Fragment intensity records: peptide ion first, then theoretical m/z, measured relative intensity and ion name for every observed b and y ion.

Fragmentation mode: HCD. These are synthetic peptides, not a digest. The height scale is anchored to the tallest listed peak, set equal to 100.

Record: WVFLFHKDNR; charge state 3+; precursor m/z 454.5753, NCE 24
175.119 1 y1+
286.155 10 b2+
289.162 19 y2+
335.175 6 y5++
404.189 5 y3+
408.709 10 y6++
465.251 11 y7++
532.284 5 y4+
538.785 100 y8++
588.320 51 y9++
669.343 6 y5+
816.411 5 y6+

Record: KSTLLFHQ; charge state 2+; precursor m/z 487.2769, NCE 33
147.076 100 y1+
216.134 29 b2+
284.135 10 y2+
317.182 1 b3+
414.242 3 b7++
423.229 2 y7++
430.266 1 b4+
431.204 3 y3+
544.288 4 y4+
657.372 4 y5+
690.419 2 b6+
827.477 6 b7+
845.452 8 y7+

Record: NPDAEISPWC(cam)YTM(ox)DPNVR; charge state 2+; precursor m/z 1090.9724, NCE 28
175.119 6 y1+
212.103 17 b2+
327.130 7 b3+
398.167 21 b4+
485.283 66 y4+
527.210 64 b5+
600.310 8 y5+
640.294 36 b6+
727.326 30 b7+
727.813 15 y11++
747.345 8 y6+
771.329 10 y12++
848.393 15 y7+
927.911 2 y15++
1010.458 2 b9+
1011.456 12 y8+
1033.951 10 y17++
1171.487 15 y9+
1357.566 6 y10+
1454.619 100 y11+
1541.651 79 y12+
1654.735 15 y13+
1783.778 7 y14+
1854.815 5 y15+

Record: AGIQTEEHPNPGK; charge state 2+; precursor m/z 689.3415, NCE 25
147.113 8 y1+
204.134 5 y2+
242.150 38 b3+
301.187 85 y3+
370.208 25 b4+
415.230 8 y4+
471.256 10 b5+
504.741 2 y9++
512.283 97 y5+
539.252 2 b10++
568.770 68 y10++
600.299 9 b6+
616.289 7 b12++
625.312 41 y11++
649.342 37 y6+
653.823 31 y12++
729.341 13 b7+
778.384 39 y7+
866.400 70 b8+
907.427 36 y8+
963.453 3 b9+
1008.474 100 y9+
1077.496 62 b10+
1136.533 28 y10+
1231.570 9 b12+

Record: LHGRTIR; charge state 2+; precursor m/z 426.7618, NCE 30
175.119 100 y1+
251.150 51 b2+
301.690 13 y5++
370.220 50 y6++
389.251 11 y3+
565.320 14 b5+
602.373 16 y5+
678.405 24 b6+

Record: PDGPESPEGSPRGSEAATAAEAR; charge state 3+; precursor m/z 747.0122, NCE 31
175.119 3 y1+
213.087 15 b2+
246.156 10 y2+
270.108 8 b3+
496.204 6 b5+
583.236 8 b6+
643.826 7 y13++
715.853 19 y15++
780.374 5 y16++
828.900 100 y17++
872.416 47 y18++
936.938 11 y19++
985.464 20 y20++
1013.975 54 y21++
1071.488 37 y22++

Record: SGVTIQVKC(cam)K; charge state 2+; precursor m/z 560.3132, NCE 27
145.061 5 b2+
147.113 14 y1+
244.129 32 b3+
307.143 37 y2+
331.686 2 y5++
345.177 35 b4+
388.228 7 y6++
435.238 29 y3+
438.752 76 y7++
458.261 8 b5+
488.286 37 y8++
516.797 20 y9++
534.307 31 y4+
586.320 9 b6+
662.365 68 y5+
685.388 12 b7+
775.449 52 y6+
876.497 100 y7+
973.514 10 b9+
975.566 6 y8+

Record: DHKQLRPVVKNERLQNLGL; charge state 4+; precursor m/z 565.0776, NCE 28
132.102 27 y1+
189.123 38 y2+
253.093 15 b2+
302.207 4 y3+
381.188 2 b3+
389.720 1 b6++
487.780 1 b8++
534.306 2 b13+++
537.314 2 b9++
544.309 2 y5+
572.001 3 b14+++
601.362 2 b10++
614.687 24 b15+++
652.701 100 b16+++
669.073 6 y17+++
690.396 53 b17+++
709.403 75 b18+++
921.526 2 b15++
978.548 9 b16++

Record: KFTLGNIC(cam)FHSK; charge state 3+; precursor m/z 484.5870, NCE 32
147.113 56 y1+
234.145 32 y2+
259.640 5 y4++
276.171 11 b2+
339.655 20 y5++
371.204 35 y3+
377.218 14 b3+
396.197 13 y6++
481.729 7 y8++
490.302 5 b4+
518.272 50 y4+
538.271 12 y9++
547.324 25 b5+
588.795 10 y10++
653.324 8 b11++
661.367 33 b6+
678.303 100 y5+
791.387 16 y6+
905.430 10 y7+
962.451 18 y8+
1075.535 6 y9+

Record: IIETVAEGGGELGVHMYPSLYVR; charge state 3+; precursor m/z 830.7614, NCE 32
175.119 27 y1+
227.175 75 b2+
274.187 5 y2+
356.218 22 b3+
437.251 16 y3+
457.266 14 b4+
583.295 27 y9++
627.371 5 b6+
637.367 5 y5+
661.340 10 y11++
717.882 15 y12++
734.420 100 y6+
810.914 6 y14++
839.424 13 y15++
867.935 51 y16++
897.483 81 y7+
932.457 39 y17++
967.975 81 y18++
1017.509 19 y19++
1028.523 56 y8+
1068.033 14 y20++
1132.554 14 y21++
1165.582 71 y9+
1264.651 11 y10+
1321.672 37 y11+
1434.756 15 y12+
1734.863 7 y16+

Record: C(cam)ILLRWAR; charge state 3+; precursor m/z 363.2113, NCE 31
175.119 33 y1+
294.672 6 y4++
351.214 27 y5++
407.756 100 y6++
432.235 13 y3+
464.298 33 y7++

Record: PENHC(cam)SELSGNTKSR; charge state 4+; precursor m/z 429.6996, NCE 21
175.119 1 y1+
195.627 1 y3++
227.103 12 b2+
239.606 30 b4++
246.150 12 y4++
262.151 20 y2+
288.163 2 y8+++
303.172 6 y5++
319.621 42 b5++
331.683 9 y6++
341.146 6 b3+
363.137 23 b6++
375.199 42 y7++
390.246 19 y3+
413.531 59 y11+++
427.659 44 b7++
431.741 80 y8++
459.218 13 y12+++
478.204 22 b4+
484.201 13 b8++
491.294 10 y4+
496.262 37 y9++
497.232 62 y13+++
527.717 5 b9++
539.778 100 y10++
540.246 80 y14+++
556.227 8 b10++
613.249 7 b11++
619.793 45 y11++
638.235 2 b5+
662.358 5 y6+
663.773 2 b12++
749.390 12 y7+
854.310 7 b7+
862.474 4 y8+

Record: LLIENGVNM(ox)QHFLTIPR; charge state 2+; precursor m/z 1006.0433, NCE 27
227.175 35 b2+
272.172 100 y2+
340.259 12 b3+
385.256 32 y3+
486.303 38 y4+
599.388 31 y5+
714.874 12 y12++
746.456 24 y6+
836.417 19 y14++
883.515 22 y7+
892.959 33 y15++
1272.652 24 y10+
1542.785 18 y13+
1739.915 22 b15+

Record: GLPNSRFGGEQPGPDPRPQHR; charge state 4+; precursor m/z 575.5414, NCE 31
147.417 1 y3+++
171.113 3 b2+
175.119 3 y1+
386.204 1 y10+++
395.725 100 y6++
501.765 1 y8++
530.276 2 y9++
537.289 2 y4+
572.281 1 b11++
578.802 15 y10++
639.986 1 y17+++
642.831 1 y11++
678.000 4 y18+++
710.351 27 y19+++
790.443 1 y6+
1015.496 1 b10+
1143.554 1 b11+